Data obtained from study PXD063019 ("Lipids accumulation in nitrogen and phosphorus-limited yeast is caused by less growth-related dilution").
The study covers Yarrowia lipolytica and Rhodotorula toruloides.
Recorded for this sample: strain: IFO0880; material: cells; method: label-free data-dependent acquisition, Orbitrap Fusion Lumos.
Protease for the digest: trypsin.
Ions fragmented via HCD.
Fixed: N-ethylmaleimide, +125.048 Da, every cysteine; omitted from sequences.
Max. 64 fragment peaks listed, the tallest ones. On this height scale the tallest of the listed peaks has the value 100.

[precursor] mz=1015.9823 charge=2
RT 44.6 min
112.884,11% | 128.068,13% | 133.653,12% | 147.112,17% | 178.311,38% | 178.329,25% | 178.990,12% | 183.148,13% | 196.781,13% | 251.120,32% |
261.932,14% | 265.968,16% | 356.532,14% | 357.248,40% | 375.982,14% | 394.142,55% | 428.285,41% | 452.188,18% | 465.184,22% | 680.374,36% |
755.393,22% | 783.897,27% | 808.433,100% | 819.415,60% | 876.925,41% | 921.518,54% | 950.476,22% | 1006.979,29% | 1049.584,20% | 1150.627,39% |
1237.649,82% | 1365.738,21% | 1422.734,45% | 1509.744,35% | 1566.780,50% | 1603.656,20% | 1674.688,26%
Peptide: MFDAGSGQSTQIGAHDAPIK (99%)
Modifications: none | Chemical formula: C86H135N25O30S | Precursor error: -1.3 ppm | Cleavages seen: 16 of 19 | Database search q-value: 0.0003 | Precursor neutral mass: 2029.950 Da | Order taken from the database: G13-A14, H15-D16, P18-I19
Marked peaks:
808.433  y8
1237.649  y12
819.415  y17^2
394.142  b3
921.518  y9
1566.780  y16
1422.734  y14
876.925  y18^2
428.285  y4
357.248  y3
1150.627  y11
680.374  y6
1509.744  y15
251.120  a2
1006.979  precursor-H2O^2
783.897  y16^2
1674.688  b17
950.476  y19^2
755.393  y15^2
465.184  b4
1365.738  y13
1603.656  b16
1049.584  y10
147.112  y1